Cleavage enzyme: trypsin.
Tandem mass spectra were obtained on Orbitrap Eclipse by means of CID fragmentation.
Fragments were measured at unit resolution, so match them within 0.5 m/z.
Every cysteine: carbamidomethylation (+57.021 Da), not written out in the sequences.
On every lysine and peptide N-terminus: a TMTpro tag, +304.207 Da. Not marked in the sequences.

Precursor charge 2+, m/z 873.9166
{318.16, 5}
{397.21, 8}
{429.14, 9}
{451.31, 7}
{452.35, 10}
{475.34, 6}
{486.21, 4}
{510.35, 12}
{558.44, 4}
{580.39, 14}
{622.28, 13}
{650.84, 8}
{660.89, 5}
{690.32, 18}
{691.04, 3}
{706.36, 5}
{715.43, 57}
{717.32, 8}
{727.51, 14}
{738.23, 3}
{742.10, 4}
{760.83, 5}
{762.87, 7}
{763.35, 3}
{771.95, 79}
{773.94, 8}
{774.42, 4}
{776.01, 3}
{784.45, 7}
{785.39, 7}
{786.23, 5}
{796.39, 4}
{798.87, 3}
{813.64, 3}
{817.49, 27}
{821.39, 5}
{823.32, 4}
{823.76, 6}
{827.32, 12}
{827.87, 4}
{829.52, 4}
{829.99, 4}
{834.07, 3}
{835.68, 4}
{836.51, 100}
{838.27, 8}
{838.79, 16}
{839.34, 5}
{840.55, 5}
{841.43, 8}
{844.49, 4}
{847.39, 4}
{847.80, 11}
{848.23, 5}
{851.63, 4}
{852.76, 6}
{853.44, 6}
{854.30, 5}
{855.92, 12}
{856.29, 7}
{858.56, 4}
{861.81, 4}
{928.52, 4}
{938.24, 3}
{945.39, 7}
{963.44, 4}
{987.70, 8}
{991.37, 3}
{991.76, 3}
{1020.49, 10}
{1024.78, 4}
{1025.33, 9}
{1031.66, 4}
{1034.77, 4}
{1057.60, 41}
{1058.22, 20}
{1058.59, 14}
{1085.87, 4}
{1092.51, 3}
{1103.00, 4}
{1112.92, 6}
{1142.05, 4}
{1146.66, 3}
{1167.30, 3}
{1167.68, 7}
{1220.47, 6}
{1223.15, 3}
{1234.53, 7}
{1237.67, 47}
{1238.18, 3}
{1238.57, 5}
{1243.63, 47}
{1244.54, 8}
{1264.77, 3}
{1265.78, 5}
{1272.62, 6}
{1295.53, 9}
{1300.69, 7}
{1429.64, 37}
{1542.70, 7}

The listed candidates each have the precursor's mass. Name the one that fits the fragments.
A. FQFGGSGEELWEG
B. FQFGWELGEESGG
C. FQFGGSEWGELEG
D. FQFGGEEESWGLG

C, FQFGGSEWGELEG.

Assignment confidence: near certain, 99%
Annotated peaks: 318.16 y3, 690.32 y6, 963.44 y9, 1020.49 y10, 1295.53 y12, 452.35 b1, 580.39 b2, 727.51 b3, 784.45 b4, 841.43 b5, 928.52 b6, 1057.60 b7, 1243.63 b8, 1300.69 b9, 1429.64 b10, 1542.70 b11, 429.14 y4-H2O, 486.21 y5-H2O, 945.39 y9-H2O, 1272.62 a9, 1244.54 b8 M+1